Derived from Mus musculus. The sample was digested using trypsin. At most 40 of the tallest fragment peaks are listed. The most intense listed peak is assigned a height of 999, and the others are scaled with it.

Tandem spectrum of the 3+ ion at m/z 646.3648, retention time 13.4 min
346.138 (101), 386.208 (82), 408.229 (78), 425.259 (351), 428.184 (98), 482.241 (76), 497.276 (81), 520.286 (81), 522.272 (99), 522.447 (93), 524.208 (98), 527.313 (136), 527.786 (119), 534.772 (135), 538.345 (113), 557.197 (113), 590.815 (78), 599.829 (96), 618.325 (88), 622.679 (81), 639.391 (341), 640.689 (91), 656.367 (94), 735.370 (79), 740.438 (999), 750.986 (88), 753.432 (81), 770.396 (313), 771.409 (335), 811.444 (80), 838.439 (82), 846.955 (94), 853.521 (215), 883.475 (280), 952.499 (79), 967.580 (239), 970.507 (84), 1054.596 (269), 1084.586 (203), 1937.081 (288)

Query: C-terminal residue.
That is arginine (R).

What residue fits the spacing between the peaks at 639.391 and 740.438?
Observed difference: 101.047. Matching residue: threonine (T). Residue mass: 101.048.

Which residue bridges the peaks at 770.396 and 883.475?
Observed 113.079, residue mass 113.084, matched to leucine or isoleucine (L/I).

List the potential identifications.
{"KVEGLENLSNLTTLHLR": "99%"}

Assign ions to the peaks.
408.23 is y3-NH3, 425.26 is y3, 527.31 is b5, 538.35 is y4, 590.82 is b11-NH3++, 639.39 is y5, 640.69 is p-NH3+++, 656.37 is b6, 740.44 is y6, 753.43 is y13-H2O++, 770.40 is b7, 846.96 is y15-NH3++, 853.52 is y7, 883.48 is b8, 952.50 is b9-H2O, 967.58 is y8, 970.51 is b9, 1054.60 is y9, 1937.08 is p

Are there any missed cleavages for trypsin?
Missed cleavage count: 1; located after K1.

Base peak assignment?
The m/z 740.438 peak is y6, meaning the last 6 residues (TTLHLR), charge 1+.

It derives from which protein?
Leucine-rich repeat-containing protein 23 (Lrrc23, O35125), residues 211 to 227.